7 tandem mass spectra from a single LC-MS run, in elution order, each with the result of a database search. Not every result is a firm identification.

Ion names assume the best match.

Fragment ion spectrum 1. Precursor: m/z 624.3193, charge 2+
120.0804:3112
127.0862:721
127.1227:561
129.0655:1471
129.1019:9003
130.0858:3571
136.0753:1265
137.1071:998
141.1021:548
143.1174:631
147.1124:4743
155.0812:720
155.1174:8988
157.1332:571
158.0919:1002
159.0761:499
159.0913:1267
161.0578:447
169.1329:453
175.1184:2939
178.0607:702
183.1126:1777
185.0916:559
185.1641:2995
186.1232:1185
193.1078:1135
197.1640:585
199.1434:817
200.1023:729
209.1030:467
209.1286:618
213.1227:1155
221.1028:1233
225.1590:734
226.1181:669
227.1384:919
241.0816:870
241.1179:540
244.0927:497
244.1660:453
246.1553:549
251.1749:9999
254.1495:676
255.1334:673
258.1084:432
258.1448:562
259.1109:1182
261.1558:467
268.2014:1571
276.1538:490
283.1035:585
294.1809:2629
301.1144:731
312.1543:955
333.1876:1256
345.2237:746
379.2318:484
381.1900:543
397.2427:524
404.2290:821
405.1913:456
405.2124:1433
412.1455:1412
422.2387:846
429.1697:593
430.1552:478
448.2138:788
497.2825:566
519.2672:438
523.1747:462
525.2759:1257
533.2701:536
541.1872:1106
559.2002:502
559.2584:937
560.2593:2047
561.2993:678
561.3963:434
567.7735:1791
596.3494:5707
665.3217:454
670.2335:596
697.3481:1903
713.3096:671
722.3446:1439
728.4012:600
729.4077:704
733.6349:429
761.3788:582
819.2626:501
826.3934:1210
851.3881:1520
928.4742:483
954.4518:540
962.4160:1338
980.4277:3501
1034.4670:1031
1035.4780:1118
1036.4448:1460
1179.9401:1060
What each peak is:
- b2-NH3, 251.1749
- y1-H2O, 129.1019
- y1, 147.1124
- y1-NH3, 130.0858
- y8, 980.4277
- Imm-F, 120.0804
- y2, 294.1809
- b6, 697.3481
- b2, 268.2014
- y7, 851.3881
- y6, 722.3446
- y3-NH3, 405.2124
- y8-H2O, 962.4160
- b7, 826.3934
- y3, 422.2387
- y3-H2O, 404.2290
- int. EGN, 301.1144
- int. GNEQ, 429.1697
- int. EGN-H2O, 283.1035
- b8, 954.4518
- y4-H2O, 533.2701
- b3, 397.2427
- b3-H2O, 379.2318
- int. EEGN, 430.1552
- b7-NH3²⁺, 405.1913
- y5, 665.3217
Best hit: (+26)-LKEEGNEQFK
Confidence in the match: 0.85
Also possible: something else [0.15]
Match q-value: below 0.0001
Taxon: Homo sapiens
Precursor neutral mass: 1246.624 Da

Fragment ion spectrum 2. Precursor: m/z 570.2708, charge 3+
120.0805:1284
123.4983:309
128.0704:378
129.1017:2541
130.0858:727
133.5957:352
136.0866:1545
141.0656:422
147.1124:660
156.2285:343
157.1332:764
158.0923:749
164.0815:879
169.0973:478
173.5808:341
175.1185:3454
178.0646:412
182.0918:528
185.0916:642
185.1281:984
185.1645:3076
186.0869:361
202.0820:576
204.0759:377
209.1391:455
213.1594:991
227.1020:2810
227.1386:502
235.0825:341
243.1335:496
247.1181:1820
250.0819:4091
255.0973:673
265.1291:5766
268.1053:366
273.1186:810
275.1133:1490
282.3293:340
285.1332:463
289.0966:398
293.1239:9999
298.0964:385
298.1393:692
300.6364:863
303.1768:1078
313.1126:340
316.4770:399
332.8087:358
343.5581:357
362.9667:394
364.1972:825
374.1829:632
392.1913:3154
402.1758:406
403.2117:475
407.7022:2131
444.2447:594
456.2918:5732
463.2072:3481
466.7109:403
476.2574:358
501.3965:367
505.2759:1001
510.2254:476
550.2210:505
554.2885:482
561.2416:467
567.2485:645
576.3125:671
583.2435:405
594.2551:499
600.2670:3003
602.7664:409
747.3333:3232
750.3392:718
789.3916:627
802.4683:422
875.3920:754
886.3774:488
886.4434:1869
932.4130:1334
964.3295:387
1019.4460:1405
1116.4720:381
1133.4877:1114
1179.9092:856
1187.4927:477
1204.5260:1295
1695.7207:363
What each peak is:
- b2, 293.1239
- a2, 265.1291
- y3, 463.2072
- y1, 175.1185
- y5, 747.3333
- b3, 392.1913
- int. VI-CO, 185.1645
- y4, 600.2670
- b2-H2O, 275.1133
- y8, 1019.4460
- y7, 932.4130
- y10, 1204.5260
- Imm-F, 120.0805
- y9, 1133.4877
- y2, 303.1768
- b4, 505.2759
- int. VI, 213.1594
- int. IA, 185.1281
- y4²⁺, 300.6364
- a3, 364.1972
- int. ANS, 273.1186
- int. IA-CO, 157.1332
- y6, 875.3920
- y1-NH3, 158.0923
- b5, 576.3125
- y9²⁺, 567.2485
- b3-H2O, 374.1829
- int. NS, 202.0820
- y10-NH3²⁺, 594.2551
- y10-NH3, 1187.4927
- y8²⁺, 510.2254
- int. FH, 285.1332
- y10²⁺, 602.7664
- y4-NH3, 583.2435
- y7²⁺, 466.7109
- int. C(cam)Q, 289.0966
- int. HC(cam), 298.0964
- a1, 128.0704
- int. AN, 186.0869
Best hit: (+26)-EHVIANSGQFHC(cam)QR
Confidence in the match: 0.85
Also possible: something else [0.15]
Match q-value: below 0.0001
Taxon: Homo sapiens
Precursor neutral mass: 1707.791 Da

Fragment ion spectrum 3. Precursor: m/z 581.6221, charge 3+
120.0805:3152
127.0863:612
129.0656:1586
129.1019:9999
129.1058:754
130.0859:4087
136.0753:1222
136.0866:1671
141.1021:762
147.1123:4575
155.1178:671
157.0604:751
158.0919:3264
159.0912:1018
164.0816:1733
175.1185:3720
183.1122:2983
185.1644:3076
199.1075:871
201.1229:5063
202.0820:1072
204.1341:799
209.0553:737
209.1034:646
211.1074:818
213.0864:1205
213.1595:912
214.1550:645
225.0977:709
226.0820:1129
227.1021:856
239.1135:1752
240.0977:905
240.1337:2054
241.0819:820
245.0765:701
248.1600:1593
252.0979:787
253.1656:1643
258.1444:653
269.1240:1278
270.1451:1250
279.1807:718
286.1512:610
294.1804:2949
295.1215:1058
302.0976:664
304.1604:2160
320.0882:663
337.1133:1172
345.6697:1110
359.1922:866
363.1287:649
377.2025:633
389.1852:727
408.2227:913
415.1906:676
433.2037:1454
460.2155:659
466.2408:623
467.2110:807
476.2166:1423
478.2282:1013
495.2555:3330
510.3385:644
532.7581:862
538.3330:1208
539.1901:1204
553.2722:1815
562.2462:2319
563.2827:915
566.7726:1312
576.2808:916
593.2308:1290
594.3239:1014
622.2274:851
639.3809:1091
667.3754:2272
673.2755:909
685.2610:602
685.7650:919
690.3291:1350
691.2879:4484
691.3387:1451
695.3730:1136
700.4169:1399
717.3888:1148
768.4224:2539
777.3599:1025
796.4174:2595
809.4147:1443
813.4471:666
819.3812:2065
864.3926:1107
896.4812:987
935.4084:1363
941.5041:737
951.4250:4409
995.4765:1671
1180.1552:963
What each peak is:
- y5, 691.2879
- y1, 175.1185
- y1-NH3, 158.0919
- b6, 796.4174
- a6, 768.4224
- y4, 562.2462
- b5, 667.3754
- y2, 304.1604
- y6, 819.3812
- y3, 433.2037
- b4, 538.3330
- a5, 639.3809
- y5-H2O, 673.2755
- b2-NH3, 279.1807
- y3-H2O, 415.1906
- a4, 510.3385
- y2-H2O, 286.1512
Best hit: (+26)-LRLEEEQKEEEER
Confidence in the match: 0.85
Also possible: something else [0.15]
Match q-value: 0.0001
Taxon: Homo sapiens
Precursor neutral mass: 1741.844 Da

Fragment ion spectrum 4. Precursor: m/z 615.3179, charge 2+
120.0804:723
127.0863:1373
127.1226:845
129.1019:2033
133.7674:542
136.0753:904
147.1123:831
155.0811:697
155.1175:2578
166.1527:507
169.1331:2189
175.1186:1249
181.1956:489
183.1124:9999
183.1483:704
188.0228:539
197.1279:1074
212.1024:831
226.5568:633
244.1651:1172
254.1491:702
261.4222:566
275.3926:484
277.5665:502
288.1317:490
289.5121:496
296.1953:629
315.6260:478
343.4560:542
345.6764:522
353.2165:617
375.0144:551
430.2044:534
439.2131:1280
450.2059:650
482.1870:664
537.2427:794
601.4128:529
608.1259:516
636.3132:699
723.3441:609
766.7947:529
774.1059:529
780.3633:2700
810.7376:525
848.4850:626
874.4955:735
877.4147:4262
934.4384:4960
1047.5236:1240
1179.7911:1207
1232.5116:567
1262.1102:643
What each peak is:
- b2, 183.1124
- y9, 934.4384
- y8, 877.4147
- y7, 780.3633
- a2, 155.1175
- int. GP-CO, 127.0863
- y8²⁺, 439.2131
- y1, 175.1186
- y10, 1047.5236
- int. GPG, 212.1024
- y4, 537.2427
- y5, 636.3132
- int. GP, 155.0811
- b3, 296.1953
- b4, 353.2165
- y6, 723.3441
- y8-H2O²⁺, 430.2044
Best hit: (+26)-VGIGPGSVC(cam)TTR
Confidence in the match: 0.85
Also possible: something else [0.15]
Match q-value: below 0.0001
Taxon: Homo sapiens
Precursor neutral mass: 1228.621 Da

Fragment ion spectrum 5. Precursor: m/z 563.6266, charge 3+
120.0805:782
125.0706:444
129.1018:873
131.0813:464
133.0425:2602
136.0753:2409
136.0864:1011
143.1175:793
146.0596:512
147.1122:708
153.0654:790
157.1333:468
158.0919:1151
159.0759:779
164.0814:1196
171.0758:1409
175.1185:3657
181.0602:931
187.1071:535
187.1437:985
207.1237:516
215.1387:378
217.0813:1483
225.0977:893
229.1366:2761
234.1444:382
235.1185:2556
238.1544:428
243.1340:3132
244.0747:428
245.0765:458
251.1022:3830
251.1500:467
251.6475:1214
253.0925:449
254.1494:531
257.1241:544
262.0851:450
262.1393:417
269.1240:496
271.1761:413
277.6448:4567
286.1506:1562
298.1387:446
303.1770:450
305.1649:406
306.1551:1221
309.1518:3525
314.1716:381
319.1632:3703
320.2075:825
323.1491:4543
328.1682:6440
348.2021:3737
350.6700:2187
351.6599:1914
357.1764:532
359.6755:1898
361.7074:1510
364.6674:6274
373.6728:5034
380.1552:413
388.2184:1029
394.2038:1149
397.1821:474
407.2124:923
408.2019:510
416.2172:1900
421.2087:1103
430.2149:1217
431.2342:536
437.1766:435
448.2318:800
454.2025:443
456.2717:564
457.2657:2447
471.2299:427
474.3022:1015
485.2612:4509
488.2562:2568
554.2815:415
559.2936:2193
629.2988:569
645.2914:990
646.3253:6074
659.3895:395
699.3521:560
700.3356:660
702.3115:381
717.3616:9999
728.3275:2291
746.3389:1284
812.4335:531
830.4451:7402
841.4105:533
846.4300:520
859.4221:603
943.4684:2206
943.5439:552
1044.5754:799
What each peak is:
- y7, 717.3616
- y8, 830.4451
- b6-H2O²⁺, 364.6674
- y6, 646.3253
- b6²⁺, 373.6728
- b5²⁺, 323.1491
- b4, 485.2612
- b3, 348.2021
- y1, 175.1185
- b4²⁺, 243.1340
- Imm-C(cam), 133.0425
- y4, 488.2562
- b2, 235.1185
- a4, 457.2657
- b6-H2O, 728.3275
- y5, 559.2936
- y7-NH3²⁺, 350.6700
- y2-NH3, 286.1506
- b6, 746.3389
- b7²⁺, 430.2149
- b1, 164.0814
- y1-NH3, 158.0919
- b7-H2O²⁺, 421.2087
- a1, 136.0864
- b5, 645.2914
- int. TI-CO, 187.1437
- y8-NH3²⁺, 407.2124
- a3, 320.2075
- y10, 1044.5754
- int. AS, 159.0759
- y7-NH3, 700.3356
- b7, 859.4221
- y6-NH3, 629.2988
- y7-H2O, 699.3521
- int. QQ, 257.1241
- y3, 431.2342
- b7-H2O, 841.4105
- y8-H2O, 812.4335
- a2, 207.1237
- int. LH, 251.1500
- int. AS-CO, 131.0813
- int. C(cam)T, 262.0851
- y2, 303.1770
- int. C(cam)T-H2O, 244.0747
- y4-NH3, 471.2299
- int. TI, 215.1387
Best hit: (+26)-HALHC(cam)TILASAGQQR
Confidence in the match: 0.90
Also possible: none in contention
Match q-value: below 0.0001
Taxon: Homo sapiens
Precursor neutral mass: 1687.858 Da

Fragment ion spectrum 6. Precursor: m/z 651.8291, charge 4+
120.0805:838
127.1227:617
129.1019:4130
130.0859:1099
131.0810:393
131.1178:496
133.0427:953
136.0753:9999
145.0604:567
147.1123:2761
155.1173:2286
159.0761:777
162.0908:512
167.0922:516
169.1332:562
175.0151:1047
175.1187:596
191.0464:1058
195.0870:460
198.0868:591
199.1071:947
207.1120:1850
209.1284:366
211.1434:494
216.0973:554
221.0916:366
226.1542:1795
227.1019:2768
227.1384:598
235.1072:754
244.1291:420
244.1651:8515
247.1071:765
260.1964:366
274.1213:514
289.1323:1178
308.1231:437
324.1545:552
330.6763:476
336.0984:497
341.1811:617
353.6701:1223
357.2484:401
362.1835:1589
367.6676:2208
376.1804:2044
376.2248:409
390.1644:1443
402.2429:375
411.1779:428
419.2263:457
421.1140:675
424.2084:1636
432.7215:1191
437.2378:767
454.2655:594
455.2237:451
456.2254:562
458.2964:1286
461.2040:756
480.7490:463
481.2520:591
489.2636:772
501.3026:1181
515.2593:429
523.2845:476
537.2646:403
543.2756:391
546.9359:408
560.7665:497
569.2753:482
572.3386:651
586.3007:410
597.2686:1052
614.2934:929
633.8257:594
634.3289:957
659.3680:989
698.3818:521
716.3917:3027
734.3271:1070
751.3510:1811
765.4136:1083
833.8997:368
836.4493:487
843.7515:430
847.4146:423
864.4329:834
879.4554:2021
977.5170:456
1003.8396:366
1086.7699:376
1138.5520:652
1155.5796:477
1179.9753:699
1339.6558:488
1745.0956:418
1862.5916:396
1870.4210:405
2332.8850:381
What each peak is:
- Imm-Y, 136.0753
- y2, 244.1651
- y1-H2O, 129.1019
- y8, 716.3917
- int. PE, 227.1019
- y1, 147.1123
- b1, 155.1173
- b6-NH3²⁺, 367.6676
- b6²⁺, 376.1804
- y9, 879.4554
- int. YA-CO, 207.1120
- b6, 751.3510
- y2-H2O, 226.1542
- b7-NH3²⁺, 424.2084
- int. PEY, 390.1644
- b7²⁺, 432.7215
- y5, 501.3026
- int. C(cam)K, 289.1323
- y1-NH3, 130.0859
- b6-NH3, 734.3271
- b5-NH3, 597.2686
- y7, 659.3680
- Imm-C(cam), 133.0427
- int. PE-CO, 199.1071
- b5, 614.2934
- b7, 864.4329
- int. SA, 159.0761
- b8²⁺, 489.2636
- b4-NH3, 437.2378
- int. PEYA, 461.2040
- int. YA, 235.1072
- y6, 572.3386
- a1, 127.1227
- b3, 341.1811
- y2-NH3, 227.1384
- b4, 454.2655
- int. GSA-H2O, 198.0868
- int. GS, 145.0604
- int. GSA, 216.0973
- b3-NH3, 324.1545
- y8-H2O, 698.3818
- int. IC(cam), 274.1213
- b3-H2O²⁺, 162.0908
- b9-NH3²⁺, 560.7665
- int. LP, 211.1434
- y13, 1339.6558
- b9²⁺, 569.2753
- b8-NH3²⁺, 480.7490
- b8, 977.5170
- int. YGS, 308.1231
- int. IC(cam)H, 411.1779
- b7-NH3, 847.4146
- a5, 586.3007
- y3, 357.2484
- int. SA-CO, 131.0810
- int. YG, 221.0916
Best hit: (+26)-KGEIC(cam)HLLC(cam)KPEYAYGSAGSLPK
Confidence in the match: 0.90
Also possible: none in contention
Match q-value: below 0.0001
Taxon: Homo sapiens
Precursor neutral mass: 2603.287 Da

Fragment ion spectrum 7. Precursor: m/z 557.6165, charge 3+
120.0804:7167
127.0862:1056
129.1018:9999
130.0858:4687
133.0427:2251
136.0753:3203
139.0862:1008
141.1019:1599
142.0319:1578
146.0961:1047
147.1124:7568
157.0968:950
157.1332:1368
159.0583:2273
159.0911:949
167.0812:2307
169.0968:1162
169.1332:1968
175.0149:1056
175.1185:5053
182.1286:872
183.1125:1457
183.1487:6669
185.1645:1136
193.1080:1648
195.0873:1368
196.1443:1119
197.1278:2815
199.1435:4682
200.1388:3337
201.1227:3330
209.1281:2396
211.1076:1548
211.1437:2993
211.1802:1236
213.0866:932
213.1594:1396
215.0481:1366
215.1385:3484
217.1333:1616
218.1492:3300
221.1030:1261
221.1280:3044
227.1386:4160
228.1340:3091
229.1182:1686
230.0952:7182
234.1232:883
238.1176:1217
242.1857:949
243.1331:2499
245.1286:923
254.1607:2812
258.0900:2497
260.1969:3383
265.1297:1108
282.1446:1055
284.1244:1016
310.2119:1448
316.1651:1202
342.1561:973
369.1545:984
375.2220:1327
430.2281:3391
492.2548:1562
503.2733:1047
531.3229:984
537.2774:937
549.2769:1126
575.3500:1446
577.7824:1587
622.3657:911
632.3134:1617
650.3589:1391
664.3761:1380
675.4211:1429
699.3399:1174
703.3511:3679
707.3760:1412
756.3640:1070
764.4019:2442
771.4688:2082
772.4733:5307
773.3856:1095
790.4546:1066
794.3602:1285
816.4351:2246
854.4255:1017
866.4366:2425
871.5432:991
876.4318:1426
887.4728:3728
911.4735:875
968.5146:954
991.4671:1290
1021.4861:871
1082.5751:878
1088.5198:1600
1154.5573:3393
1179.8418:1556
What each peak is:
- y1-H2O, 129.1018
- y1, 147.1124
- a2, 230.0952
- Imm-F, 120.0804
- y1-NH3, 130.0858
- y2, 260.1969
- b2, 258.0900
- Imm-C(cam), 133.0427
- y12²⁺, 707.3760
- y3, 375.2220
- b7, 794.3602
- y2-H2O, 242.1857
- b9, 1021.4861
Best hit: (+26)-AC(cam)PRPEGLNFQDLK
Confidence in the match: 0.75
Also possible: something else [0.25]
Precursor neutral mass: 1669.828 Da

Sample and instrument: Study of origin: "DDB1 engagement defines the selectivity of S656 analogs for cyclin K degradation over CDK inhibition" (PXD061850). The sample was obtained from Homo sapiens. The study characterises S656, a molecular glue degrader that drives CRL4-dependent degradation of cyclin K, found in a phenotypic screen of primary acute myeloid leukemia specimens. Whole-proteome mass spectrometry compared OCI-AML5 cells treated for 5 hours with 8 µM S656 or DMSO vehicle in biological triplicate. Conditions of this sample: strain: OCI-AML5; material: cells. The proteins had been digested by trypsin. Peptides were fragmented with HCD and the spectra were recorded on Q Exactive HF.